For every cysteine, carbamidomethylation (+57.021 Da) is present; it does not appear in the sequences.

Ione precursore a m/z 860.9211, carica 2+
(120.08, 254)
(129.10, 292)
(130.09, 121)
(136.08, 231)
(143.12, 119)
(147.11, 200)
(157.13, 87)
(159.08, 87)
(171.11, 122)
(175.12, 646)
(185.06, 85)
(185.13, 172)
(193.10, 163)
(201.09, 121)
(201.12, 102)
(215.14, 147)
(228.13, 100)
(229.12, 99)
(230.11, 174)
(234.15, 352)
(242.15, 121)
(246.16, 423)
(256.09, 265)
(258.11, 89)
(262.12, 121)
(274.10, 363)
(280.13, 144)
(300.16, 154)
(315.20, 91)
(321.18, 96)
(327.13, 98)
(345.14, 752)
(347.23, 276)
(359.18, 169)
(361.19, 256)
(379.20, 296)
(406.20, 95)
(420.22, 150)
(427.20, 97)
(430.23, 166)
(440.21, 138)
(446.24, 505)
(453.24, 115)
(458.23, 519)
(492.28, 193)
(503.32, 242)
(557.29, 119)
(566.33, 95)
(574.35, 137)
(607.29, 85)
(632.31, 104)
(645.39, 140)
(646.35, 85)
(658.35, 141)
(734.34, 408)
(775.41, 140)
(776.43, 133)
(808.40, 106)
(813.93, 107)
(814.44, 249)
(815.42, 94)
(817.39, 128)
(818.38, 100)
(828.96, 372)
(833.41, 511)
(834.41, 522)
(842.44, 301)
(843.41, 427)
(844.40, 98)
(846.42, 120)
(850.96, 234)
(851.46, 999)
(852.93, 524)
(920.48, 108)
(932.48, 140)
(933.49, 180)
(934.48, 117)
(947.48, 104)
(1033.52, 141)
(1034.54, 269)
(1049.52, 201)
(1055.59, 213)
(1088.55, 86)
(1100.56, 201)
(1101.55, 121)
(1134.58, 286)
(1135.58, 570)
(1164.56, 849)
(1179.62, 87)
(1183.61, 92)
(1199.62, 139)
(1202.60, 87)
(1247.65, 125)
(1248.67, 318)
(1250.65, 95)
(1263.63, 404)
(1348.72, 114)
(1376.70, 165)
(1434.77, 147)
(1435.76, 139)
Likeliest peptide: DSAALVDEM(ox)QAAGVISK, probability 90%
Modifications: oxidation on M9 | Elemental formula: C71H121N19O28S | Calculated mass: 1719.8349 Da | Error: -4.2 ppm | Bond coverage: 12 of 16 | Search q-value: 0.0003 | Observed mass: 1719.828 Da | Residues the ladder does not order: D1-A3, M9-Q10, G13-V14
Assigned peaks:
* 129.10 = y1-H2O
* 130.09 = y1-NH3
* 147.11 = y1
* 185.06 = b2-H2O
* 228.13 = int. AGV
* 230.11 = int. SAA
* 234.15 = y2
* 256.09 = b3-H2O
* 274.10 = b3
* 327.13 = b4-H2O
* 345.14 = b4
* 347.23 = y3
* 430.23 = a5
* 440.21 = b5-H2O
* 458.23 = b5
* 503.32 = y5
* 557.29 = b6
* 574.35 = y6
* 632.31 = y12++
* 645.39 = y7
* 920.48 = y9
* 1049.52 = y10
* 1100.56 = y11-CH4SO
* 1164.56 = y11
* 1199.62 = y12-CH4SO
* 1263.63 = y12
* 1376.70 = y13

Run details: Conditions of this sample: organism: Synechococcus; treatment: cyanophage infection. The proteins underwent trypsin digestion. These are HCD spectra acquired on Q Exactive.